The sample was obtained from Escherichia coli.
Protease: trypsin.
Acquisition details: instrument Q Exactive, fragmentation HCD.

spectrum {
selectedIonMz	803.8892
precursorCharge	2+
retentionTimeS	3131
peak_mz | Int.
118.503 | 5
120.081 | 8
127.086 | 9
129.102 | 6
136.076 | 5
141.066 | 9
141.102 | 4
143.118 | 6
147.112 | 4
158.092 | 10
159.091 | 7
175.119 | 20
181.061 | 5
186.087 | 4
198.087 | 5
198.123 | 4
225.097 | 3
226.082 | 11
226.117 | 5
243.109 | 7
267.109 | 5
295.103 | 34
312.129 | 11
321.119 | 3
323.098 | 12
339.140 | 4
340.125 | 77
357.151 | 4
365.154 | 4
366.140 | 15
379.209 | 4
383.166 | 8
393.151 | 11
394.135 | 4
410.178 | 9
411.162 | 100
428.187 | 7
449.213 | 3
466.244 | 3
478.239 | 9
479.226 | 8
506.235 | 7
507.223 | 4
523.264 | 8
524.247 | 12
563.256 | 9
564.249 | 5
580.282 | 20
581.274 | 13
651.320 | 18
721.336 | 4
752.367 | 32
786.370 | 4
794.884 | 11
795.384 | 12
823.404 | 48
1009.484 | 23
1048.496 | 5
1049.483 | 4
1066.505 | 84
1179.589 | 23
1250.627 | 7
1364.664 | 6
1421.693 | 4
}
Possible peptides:
  [Carbamidomethyl]-QGNALGWATAGGSGFR - less likely, 25%
Precursor neutral mass: 1605.764 Da
Peak annotations: 175.119 is y1; 379.209 is y3; 466.244 is y4; 523.264 is y5; 580.282 is y6; 651.320 is y7; 752.367 is y8; 823.404 is y9; 1009.484 is y10; 1066.505 is y11; 1179.589 is y12; 1250.627 is y13; 1364.664 is y14; 1421.693 is y15; 186.087 is b1; 243.109 is b2; 357.151 is b3; 428.187 is b4; 449.213 is y4-17; 506.235 is y5-17; 563.256 is y6-17; 1048.496 is y11-18; 1049.483 is y11-17; 225.097 is b2-18; 226.082 is b2-17; 339.140 is b3-18; 340.125 is b3-17; 410.178 is b4-18; 411.162 is b4-17; 524.247 is b5-17; 158.092 is a1; 794.884 is precursor-18^2; 120.081 is F immonium; 159.091 is W immonium; 795.384 is precursor-18^2 isotope